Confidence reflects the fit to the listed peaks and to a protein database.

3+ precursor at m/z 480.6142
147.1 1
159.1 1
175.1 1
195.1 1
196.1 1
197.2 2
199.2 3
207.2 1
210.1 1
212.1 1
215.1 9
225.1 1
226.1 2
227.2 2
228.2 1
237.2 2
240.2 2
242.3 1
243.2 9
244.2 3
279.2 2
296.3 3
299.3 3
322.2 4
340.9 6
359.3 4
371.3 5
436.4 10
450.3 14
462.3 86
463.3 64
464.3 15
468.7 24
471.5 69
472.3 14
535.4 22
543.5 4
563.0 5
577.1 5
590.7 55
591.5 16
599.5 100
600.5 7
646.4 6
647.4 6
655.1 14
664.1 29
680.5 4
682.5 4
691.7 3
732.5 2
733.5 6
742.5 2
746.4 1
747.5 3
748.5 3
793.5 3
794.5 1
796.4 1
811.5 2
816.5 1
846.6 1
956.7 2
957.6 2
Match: IEQIYLHSLPVK
Estimated confidence: fairly confident, 90%
Other candidates: LEQIYLHSLPVK, doubtful, 10%
Error: +1.6 ppm; Explained intensity: 39%; Bonds covered: 7 of 11; Neutral mass: 1438.821 Da; Peptide ends: one end was not made by the enzyme; Order not shown by the fragments: S8-K12
Peak assignments, taking the likeliest candidate:
| m/z | ion |
|---|---|
| 215.1 | a(2) |
| 243.2 | b(2) |
| 340.9 | y(6)++ |
| 371.3 | b(3) |
| 535.4 | y(9)++ |
| 543.5 | y(5) |
| 590.7 | y(10)-H2O++ |
| 599.5 | y(10)++ |
| 655.1 | y(11)-H2O++ |
| 664.1 | y(11)++ |
| 680.5 | y(6) |
| 742.5 | b(6)-H2O |
| 793.5 | y(7) |
| 794.5 | y(7) 13C |
| 956.7 | y(8) |

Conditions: Taxon: Arabidopsis thaliana. Cleaved with trypsin. Which instrument? LTQ Orbitrap Velos. Fragments were measured at unit resolution, so match them within 0.5 m/z.